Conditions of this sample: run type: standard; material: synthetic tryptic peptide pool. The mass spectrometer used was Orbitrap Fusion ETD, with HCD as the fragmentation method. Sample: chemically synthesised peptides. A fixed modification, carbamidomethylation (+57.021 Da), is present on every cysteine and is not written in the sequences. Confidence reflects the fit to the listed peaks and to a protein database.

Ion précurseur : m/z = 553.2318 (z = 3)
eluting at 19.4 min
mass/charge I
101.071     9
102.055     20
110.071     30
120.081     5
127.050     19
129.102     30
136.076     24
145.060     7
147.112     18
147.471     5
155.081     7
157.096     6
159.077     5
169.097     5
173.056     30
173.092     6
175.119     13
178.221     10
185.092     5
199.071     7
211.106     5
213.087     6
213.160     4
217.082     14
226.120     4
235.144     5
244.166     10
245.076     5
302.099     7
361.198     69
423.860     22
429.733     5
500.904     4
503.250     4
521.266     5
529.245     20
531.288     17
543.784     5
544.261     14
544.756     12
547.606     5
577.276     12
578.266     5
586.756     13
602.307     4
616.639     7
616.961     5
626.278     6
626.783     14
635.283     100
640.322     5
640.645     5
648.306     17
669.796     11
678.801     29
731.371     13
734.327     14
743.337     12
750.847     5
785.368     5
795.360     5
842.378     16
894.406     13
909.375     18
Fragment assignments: y11++ at 635.283, y2 at 361.198, b2 at 173.056, immonium H at 110.071, y12++ at 678.801, immonium E at 102.055, y9++ at 529.245, y5 at 648.306, internal ES at 217.082, y1 at 175.119, y10++ at 586.756, y4 at 577.276, y12-H2O++ at 669.796, immonium Q at 101.071, b3 at 302.099, internal ES-H2O at 199.071, internal AT-H2O at 155.081, a2 at 145.060, y11-H2O++ at 626.278, internal SP-CO at 157.096, internal PD at 213.087, internal AT at 173.092, y6 at 785.368, internal SP at 185.092, internal DE at 245.076
Match: GDESPDSQGHATDWR - firm
Chemical formula: C67H96N22O28
Error: -1.7 ppm
Matched intensity: 54%
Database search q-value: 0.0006
Specificity: one end was not made by the enzyme
Residues the ladder does not order: G1-D2, S7-G9, T12-D13